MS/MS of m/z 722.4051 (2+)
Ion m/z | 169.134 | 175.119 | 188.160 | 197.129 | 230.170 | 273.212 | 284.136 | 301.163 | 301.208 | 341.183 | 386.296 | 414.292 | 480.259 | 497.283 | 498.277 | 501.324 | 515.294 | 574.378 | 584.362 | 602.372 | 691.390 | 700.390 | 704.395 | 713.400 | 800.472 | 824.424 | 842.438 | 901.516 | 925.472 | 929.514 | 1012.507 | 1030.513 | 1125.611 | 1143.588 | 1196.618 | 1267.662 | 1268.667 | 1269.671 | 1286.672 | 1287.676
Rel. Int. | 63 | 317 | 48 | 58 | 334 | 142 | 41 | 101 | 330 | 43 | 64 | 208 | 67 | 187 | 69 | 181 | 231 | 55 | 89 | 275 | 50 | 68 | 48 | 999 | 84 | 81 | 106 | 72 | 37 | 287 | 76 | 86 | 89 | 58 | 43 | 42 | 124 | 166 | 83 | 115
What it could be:
- [TMT6plex]-ALSTPTEP[Oxidation]VQR: 70%
Measured neutral mass: 1442.796 Da
Peak identities:
ion	m/z
parent-H2O++	713.400
cleaved tag	230.170
b1	301.208
y1	175.119
b7	929.514
b4	602.372
y4	515.294
b2	414.292
y4-H2O	497.283
b3	501.324
a1	273.212
y7	842.438
b4-H2O	584.362
y9	1030.513
b6	800.472
y7-H2O	824.424
y9-H2O	1012.507
a7	901.516
a2	386.296
a4	574.378
int. P[Oxidation]VQ	341.183
y8-H2O	925.472

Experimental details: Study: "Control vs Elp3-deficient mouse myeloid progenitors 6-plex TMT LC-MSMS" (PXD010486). Species: Mus musculus. The study asks how loss of the tRNA-modifying Elongator subunit Elp3 changes the proteome of mouse bone marrow myeloid progenitors. Three pooled control (Elp3fl/fl) and three Elp3-deficient (Elp3fl/fl vav-iCre) samples were labelled with TMT 6-plex, combined and analysed together. Sample details: material: bone marrow myeloid progenitor cells (Lineage- Sca1- Kit+); genotypes mixed: control (Elp3 floxed) and Elp3-deficient (Elp3 floxed vav-iCre), 3 each. Protease used: trypsin. These spectra were measured on Q Exactive.